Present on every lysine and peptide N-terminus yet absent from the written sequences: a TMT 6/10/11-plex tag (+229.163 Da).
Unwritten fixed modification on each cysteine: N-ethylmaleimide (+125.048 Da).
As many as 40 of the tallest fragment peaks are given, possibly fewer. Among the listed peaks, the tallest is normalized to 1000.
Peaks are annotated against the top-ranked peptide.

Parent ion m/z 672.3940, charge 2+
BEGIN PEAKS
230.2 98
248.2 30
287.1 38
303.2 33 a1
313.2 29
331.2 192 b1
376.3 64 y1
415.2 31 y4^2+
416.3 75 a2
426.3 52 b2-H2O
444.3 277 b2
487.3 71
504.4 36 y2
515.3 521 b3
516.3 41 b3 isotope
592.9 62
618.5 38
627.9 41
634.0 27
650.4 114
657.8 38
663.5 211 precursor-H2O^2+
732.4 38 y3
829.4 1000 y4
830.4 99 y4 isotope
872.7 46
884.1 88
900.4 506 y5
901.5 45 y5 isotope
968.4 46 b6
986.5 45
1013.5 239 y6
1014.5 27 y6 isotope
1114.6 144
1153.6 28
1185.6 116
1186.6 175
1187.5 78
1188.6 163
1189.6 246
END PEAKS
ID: TIAPCQK
Probability: 99%
Lower-ranked matches: none in contention
Modified residues: only the fixed ones | Formula: C54[13C]8H104N12[15N]2O16S | Calculated monoisotopic mass: 1342.7685 Da | Matched intensity: 67% | Bond coverage: 6 of 6 | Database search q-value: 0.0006 | Protein: Stress-70 protein, mitochondrial (Hspa9, P38647) | Precursor neutral mass: 1342.773 Da | Order not fixed by the main ion series: none

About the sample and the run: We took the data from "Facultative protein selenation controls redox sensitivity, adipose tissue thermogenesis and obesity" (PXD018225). Source organism: Mus musculus. Tissue homogenized with TCEP and iodoacetamide or NEM alkylation, LysC/trypsin digestion, C18 SPE; nanoLC C18 180 min gradient, data-dependent MS/MS on Orbitrap (Fusion/Velos), some experiments with TMT SPS-MS3 quantitation. Proteins were cut into peptides with trypsin. Instrument and fragmentation method: LTQ Orbitrap Velos, CID. Expect fragment mass errors of up to 0.5 m/z.